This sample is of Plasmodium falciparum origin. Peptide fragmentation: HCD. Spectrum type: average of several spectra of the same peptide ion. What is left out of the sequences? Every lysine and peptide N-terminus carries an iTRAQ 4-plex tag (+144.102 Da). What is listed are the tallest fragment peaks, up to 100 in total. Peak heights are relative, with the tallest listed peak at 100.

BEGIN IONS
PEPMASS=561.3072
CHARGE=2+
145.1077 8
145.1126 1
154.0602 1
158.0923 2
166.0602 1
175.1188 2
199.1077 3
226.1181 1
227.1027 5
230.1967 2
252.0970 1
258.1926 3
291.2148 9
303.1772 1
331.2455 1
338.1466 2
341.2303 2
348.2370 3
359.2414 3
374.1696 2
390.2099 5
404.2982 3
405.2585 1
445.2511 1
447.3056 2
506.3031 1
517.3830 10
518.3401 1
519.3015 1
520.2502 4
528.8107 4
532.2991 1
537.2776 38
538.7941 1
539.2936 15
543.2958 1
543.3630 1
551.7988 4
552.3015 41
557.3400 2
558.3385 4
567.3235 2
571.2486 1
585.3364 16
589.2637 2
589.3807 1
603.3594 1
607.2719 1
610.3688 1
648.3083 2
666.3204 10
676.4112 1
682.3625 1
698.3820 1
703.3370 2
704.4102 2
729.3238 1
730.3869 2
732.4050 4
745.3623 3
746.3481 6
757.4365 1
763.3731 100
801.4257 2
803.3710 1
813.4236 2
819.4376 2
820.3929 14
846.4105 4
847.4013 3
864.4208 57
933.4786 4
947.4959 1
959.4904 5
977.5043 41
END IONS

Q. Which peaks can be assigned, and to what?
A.
  763.3731 y6+
  864.4208 y7+
  552.3015 precursor-H2O++
  537.2776 y4+
  585.3364 b4+
  666.3204 y5+
  145.1077 cleaved tag
  746.3481 y6-NH3+
  227.1027 int(PE)
  390.2099 y3+
  520.2502 y4-NH3+
  732.4050 b5+
  846.4105 y7-H2O+
  199.1077 int(TP)
  359.2414 b2+
  258.1926 b1+
  847.4013 y7-NH3+
  745.3623 y6-H2O+
  158.0923 y1-NH3+
  557.3400 a4+
  801.4257 b6-H2O+
  648.3083 y5-H2O+
  175.1188 y1+
  374.1696 int(PEF)
  704.4102 a5+
  341.2303 b2-H2O+
  819.4376 b6+
  230.1967 a1+
  567.3235 b4-H2O+
  589.2637 int(PEFSQ)
  331.2455 a2+
  303.1772 y2+
  947.4959 b7+

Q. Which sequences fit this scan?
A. LTPEFSQR, probability 0.99